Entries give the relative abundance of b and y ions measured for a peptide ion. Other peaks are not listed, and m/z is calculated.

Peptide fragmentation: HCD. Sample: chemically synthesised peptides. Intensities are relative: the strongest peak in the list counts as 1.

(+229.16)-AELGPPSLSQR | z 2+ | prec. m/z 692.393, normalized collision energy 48
175.119   0.52 = y1
301.207   0.53 = b1
303.178   0.09 = y2
390.210   0.08 = y3
430.250   1.00 = b2
503.294   0.06 = y4
542.293   0.03 = y10(2+)
543.334   0.31 = b3
590.326   0.03 = y5
600.355   0.95 = b4
687.378   0.07 = y6
697.408   0.06 = b5
784.431   0.09 = y7
794.461   0.01 = b6
841.453   0.09 = y8
881.493   0.05 = b7
954.537   0.09 = y9
1083.579   0.03 = y10

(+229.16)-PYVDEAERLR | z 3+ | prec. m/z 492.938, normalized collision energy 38
175.119   0.37 = y1
222.656   0.21 = y3(2+)
287.177   0.02 = y4(2+)
288.203   0.14 = y2
322.696   0.48 = y5(2+)
327.223   0.02 = b1
387.217   1.00 = y6(2+)
444.304   0.05 = y3
444.730   0.04 = y7(2+)
490.286   0.59 = b2
494.265   0.04 = y8(2+)
573.347   0.02 = y4
575.796   0.06 = y9(2+)
589.355   0.18 = b3
595.306   0.12 = b8(2+)
644.384   0.04 = y5
704.382   0.55 = b4
773.426   0.05 = y6
833.424   0.10 = b5
888.453   0.04 = y7
904.461   0.02 = b6
987.522   0.02 = y8
1033.504   0.02 = b7
1150.585   0.02 = y9

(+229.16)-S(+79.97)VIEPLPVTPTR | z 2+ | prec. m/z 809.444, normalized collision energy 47
175.119   1.00 = y1
276.167   0.08 = y2
373.219   0.63 = y3
397.169   0.59 = b1
474.267   0.20 = y4
573.336   0.05 = y5
609.321   0.22 = b3
670.388   0.38 = y6
738.364   0.21 = b4
783.472   0.05 = y7
880.525   0.68 = y8
948.500   0.03 = b6
1009.568   0.10 = y9
1122.652   0.07 = y10
1221.720   0.05 = y11

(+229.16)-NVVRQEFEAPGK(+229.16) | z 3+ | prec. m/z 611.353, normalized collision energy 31
265.679   0.41 = y3(2+)
301.197   0.09 = y4(2+)
344.213   0.09 = b1
349.729   0.19 = b4(2+)
376.276   0.10 = y1
413.758   0.05 = b5(2+)
433.297   0.15 = y2
443.282   0.09 = b2
478.280   0.39 = b6(2+)
530.350   1.00 = y3
542.350   0.13 = b3
551.814   0.12 = b7(2+)
601.387   0.48 = y4
616.335   0.75 = b8(2+)
651.854   0.54 = b9(2+)
695.388   0.07 = y10(2+)
700.380   0.04 = b10(2+)
730.430   0.13 = y5
744.922   0.10 = y11(2+)
877.498   0.19 = y6
955.552   0.04 = b6
1006.541   0.05 = y7
1134.599   0.03 = y8
1231.663   0.13 = b8
1302.700   0.18 = b9

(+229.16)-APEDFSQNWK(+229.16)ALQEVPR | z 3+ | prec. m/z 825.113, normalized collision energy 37
175.119   0.44 = y1
272.172   0.48 = y2
301.207   1.00 = b1
371.240   0.37 = y3
398.260   0.05 = b2
500.283   0.08 = y4
527.303   0.16 = b3
585.364   0.03 = y8(2+)
628.341   0.15 = y5
642.330   0.91 = b4
678.404   0.07 = y9(2+)
735.425   0.04 = y10(2+)
741.425   0.18 = y6
789.398   0.17 = b5
812.462   0.28 = y7
831.438   0.14 = b10(2+)
842.970   0.03 = y12(2+)
866.957   0.06 = b11(2+)
876.430   0.09 = b6
916.504   0.06 = y13(2+)
987.528   0.03 = b13(2+)
1004.489   0.12 = b7
1052.049   0.03 = b14(2+)
1087.066   0.05 = y16(2+)
1118.532   0.16 = b8
1169.720   0.11 = y8
1304.611   0.06 = b9
1355.800   0.05 = y9
1684.933   0.04 = y12

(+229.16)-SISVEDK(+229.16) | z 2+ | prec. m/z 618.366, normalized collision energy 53
317.202   1.00 = b1
376.276   0.44 = y1
430.286   0.35 = b2
491.303   0.08 = y2
517.318   0.46 = b3
616.387   0.04 = b4
620.345   0.07 = y3
745.429   0.04 = b5
806.446   0.04 = y5
860.456   0.03 = b6

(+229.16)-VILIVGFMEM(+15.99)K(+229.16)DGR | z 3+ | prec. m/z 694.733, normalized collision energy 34
175.119   0.07 = y1
232.140   1.00 = y2
329.239   0.26 = b1
347.167   0.02 = y3
352.716   0.03 = y4(2+)
426.234   0.13 = y5(2+)
442.323   0.16 = b2
555.407   0.18 = b3
629.810   0.03 = y8(2+)
658.320   0.05 = y9(2+)
668.491   0.19 = b4
707.855   0.05 = y10(2+)
764.397   0.06 = y11(2+)
767.559   0.11 = b5
820.939   0.08 = y12(2+)
824.581   0.10 = b6
877.481   0.18 = y13(2+)
926.030   0.40 = b12(2+)
954.541   0.03 = b13(2+)
971.649   0.04 = b7
1102.690   0.02 = b8
1231.732   0.03 = b9

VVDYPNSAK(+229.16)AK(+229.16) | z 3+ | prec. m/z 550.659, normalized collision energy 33
199.144   0.10 = b2
314.171   0.22 = b3
376.276   0.03 = y1
402.789   0.03 = y3(2+)
438.308   0.03 = y4(2+)
447.313   0.02 = y2
481.824   0.06 = y5(2+)
538.845   0.10 = y6(2+)
587.371   1.00 = y7(2+)
668.903   0.18 = y8(2+)
726.417   0.49 = y9(2+)
775.951   0.05 = y10(2+)

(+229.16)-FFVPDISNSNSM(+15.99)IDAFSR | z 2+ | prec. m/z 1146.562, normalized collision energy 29
175.119   0.04 = y1
262.151   0.02 = y2
377.239   0.27 = b1
409.219   0.02 = y3
480.257   0.43 = y4
524.307   0.57 = b2
595.283   0.02 = y5
623.375   1.00 = b3
708.367   0.02 = y6
835.455   0.29 = b5
948.539   0.08 = b6
1035.571   0.04 = b7
1149.614   0.02 = b8
1236.646   0.02 = b9
1344.585   0.04 = y12
1350.689   0.02 = b10
1457.669   0.10 = y13
1669.749   0.31 = y15
1768.817   0.02 = y16
1812.868   0.04 = b14
1915.885   0.02 = y17

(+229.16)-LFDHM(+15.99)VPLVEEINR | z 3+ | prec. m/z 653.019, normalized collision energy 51
175.119   0.12 = y1
289.162   0.03 = y2
343.254   0.21 = b1
371.708   0.13 = b4(2+)
402.246   0.05 = y3
490.323   0.14 = b2
531.289   0.04 = y4
605.350   1.00 = b3
660.331   0.02 = y5
742.409   0.05 = b4
759.400   0.03 = y6
872.484   0.02 = y7
969.536   0.03 = y8

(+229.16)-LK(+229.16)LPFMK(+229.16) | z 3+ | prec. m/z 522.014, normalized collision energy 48
343.254   0.76 = b1
350.760   1.00 = b2(2+)
376.276   0.69 = y1
407.302   0.44 = b3(2+)
455.828   0.04 = b4(2+)
507.316   0.47 = y2
529.362   0.12 = b5(2+)
611.393   0.04 = y6(2+)
654.385   0.23 = y3
700.512   0.17 = b2
751.437   0.72 = y4
813.596   0.05 = b3
864.521   0.10 = y5
1057.717   0.02 = b5

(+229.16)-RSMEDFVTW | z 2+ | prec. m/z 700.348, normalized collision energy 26
205.097   0.25 = y1
306.145   0.61 = y2
367.197   0.05 = b4(2+)
386.271   0.02 = b1
405.213   0.01 = y3
424.710   0.80 = b5(2+)
498.245   0.36 = b6(2+)
547.779   0.74 = b7(2+)
552.282   0.04 = y4
598.303   1.00 = b8(2+)
604.344   0.01 = b3
733.386   0.05 = b4
848.413   0.29 = b5
995.482   0.27 = b6
1094.550   0.67 = b7
1195.598   0.23 = b8

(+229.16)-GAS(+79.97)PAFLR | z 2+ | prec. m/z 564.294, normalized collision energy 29
175.119   0.20 = y1
287.192   0.02 = b1
288.203   0.10 = y2
358.229   0.03 = b2
435.271   0.09 = y3
506.309   0.30 = y4
525.227   0.14 = b3
603.361   1.00 = y5
693.317   0.08 = b5
840.385   0.07 = b6
841.397   0.02 = y7
953.469   0.03 = b7